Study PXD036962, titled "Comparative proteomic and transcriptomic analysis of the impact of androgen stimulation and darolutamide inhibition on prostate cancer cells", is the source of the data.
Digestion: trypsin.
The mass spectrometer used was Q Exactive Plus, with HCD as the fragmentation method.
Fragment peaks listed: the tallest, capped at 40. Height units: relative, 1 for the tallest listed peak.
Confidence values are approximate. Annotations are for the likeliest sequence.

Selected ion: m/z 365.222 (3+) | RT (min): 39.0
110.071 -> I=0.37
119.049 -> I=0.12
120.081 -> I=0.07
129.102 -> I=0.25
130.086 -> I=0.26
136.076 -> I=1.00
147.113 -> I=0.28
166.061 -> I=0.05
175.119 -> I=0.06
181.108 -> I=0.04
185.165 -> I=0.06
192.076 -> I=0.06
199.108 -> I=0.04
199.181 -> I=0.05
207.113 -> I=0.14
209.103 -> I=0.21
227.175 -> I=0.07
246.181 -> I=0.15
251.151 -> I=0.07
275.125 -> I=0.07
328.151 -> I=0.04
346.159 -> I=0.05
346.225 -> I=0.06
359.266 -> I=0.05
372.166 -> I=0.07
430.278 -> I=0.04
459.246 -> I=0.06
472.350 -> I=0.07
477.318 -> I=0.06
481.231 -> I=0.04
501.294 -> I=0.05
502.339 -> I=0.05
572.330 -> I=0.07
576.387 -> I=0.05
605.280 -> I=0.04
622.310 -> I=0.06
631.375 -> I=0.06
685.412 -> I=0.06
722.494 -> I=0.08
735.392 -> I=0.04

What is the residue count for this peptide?
9 residues.

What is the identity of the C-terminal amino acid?
That is lysine (K).

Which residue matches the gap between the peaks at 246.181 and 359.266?
The observed gap, 113.085, agrees with the residue mass of leucine or isoleucine (L/I), 113.084.

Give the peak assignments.
147.11 = y1 +K, 246.18 = y2 +V, 359.27 = y3 +L, 472.35 = y4 +L, 722.49 = y6 +HL, 430.28 = y7^2 +H, 372.17 = b3 +YAH, 622.31 = b5 +HL, 735.39 = b6 +L, 129.10 = y1-18, 130.09 = y1-17, 207.11 = a2, 181.11 = int. AH-28, 199.18 = int. LL-28, 209.10 = int. AH, 227.18 = int. LL, 251.15 = int. HL, 275.13 = int. HH, 346.16 = int. AHH, 459.25 = int. AHHL, 477.32 = int. HLLL, 501.29 = int. HHLL, 110.07 = immonium H, 136.08 = immonium Y

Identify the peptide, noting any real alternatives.
YAHHLLLVK [99%]

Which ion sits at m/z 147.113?
The signal at m/z 147.113 corresponds to y1, namely the last residue (K), charge 1+.

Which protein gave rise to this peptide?
Single-minded homolog 2 (SIM2, Q14190), residues 279 to 287.

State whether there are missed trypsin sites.
None present.

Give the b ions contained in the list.
b3, b5 and b6.